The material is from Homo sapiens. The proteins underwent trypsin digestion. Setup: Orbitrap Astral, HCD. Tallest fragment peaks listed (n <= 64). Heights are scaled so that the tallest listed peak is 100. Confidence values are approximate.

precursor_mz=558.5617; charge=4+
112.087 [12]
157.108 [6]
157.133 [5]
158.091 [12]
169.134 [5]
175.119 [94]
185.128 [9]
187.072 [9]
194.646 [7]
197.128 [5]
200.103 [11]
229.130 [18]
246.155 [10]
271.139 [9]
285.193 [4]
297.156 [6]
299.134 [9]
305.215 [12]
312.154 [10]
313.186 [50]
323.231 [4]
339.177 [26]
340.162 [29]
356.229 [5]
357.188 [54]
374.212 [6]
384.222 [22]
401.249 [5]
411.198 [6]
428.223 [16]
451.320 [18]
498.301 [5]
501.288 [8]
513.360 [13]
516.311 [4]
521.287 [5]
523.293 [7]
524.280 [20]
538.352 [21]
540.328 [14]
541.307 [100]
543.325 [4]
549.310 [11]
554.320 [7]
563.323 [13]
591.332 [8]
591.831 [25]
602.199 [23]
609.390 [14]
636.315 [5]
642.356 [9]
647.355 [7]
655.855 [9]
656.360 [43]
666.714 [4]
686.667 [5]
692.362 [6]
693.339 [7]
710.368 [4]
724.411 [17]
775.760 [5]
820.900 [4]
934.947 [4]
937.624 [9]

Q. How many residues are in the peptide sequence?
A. Number of residues: 13.

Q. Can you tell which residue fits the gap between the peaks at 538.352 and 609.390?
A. The separation is 71.038, consistent with alanine (A) at residue mass 71.037.

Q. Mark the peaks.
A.
451.320: y1 +K(+304.21)
538.352: y2 +S
609.390: y3 +A
724.411: y4 +D
521.287: b2 +(+304.21)-SE
636.315: b3 +N(+0.98)
693.339: b4 +G
563.323: b5²⁺ +K(+304.21)
591.831: b6²⁺ +G
656.360: b7²⁺ +E
554.320: b5-H2O²⁺
647.355: b7-H2O²⁺
305.215: whole tag

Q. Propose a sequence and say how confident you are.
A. (+304.21)-SEN(+0.98)GK(+304.21)GEPVDASK(+304.21)
ID confidence: secure, 99%
Alternative assignments: none close

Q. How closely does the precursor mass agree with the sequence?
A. The error is -3.8 ppm, given a calculated m/z of 558.5638.